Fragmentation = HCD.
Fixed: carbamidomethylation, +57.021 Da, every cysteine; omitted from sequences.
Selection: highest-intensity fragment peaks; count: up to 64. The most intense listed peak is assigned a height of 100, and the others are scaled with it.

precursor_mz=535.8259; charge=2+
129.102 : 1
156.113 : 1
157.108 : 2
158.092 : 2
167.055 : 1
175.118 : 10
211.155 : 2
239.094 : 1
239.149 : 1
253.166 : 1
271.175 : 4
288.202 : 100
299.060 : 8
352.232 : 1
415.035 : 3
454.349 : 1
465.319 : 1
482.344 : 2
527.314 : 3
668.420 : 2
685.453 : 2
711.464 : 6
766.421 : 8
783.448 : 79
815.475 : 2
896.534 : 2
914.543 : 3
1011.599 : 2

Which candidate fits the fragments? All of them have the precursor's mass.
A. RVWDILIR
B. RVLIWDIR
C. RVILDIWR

Choice B, RVLIWDIR.

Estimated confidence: 0.99
Peak assignments: 175.118: y1, 288.202: y2, 815.475: y6, 914.543: y7, 482.344: b4, 668.420: b5, 783.448: b6, 896.534: b7, 157.108: y1-H2O, 158.092: y1-NH3, 271.175: y2-NH3, 239.149: b2-NH3, 352.232: b3-NH3, 465.319: b4-NH3, 766.421: b6-NH3, 454.349: a4, 527.314: p-NH3^2+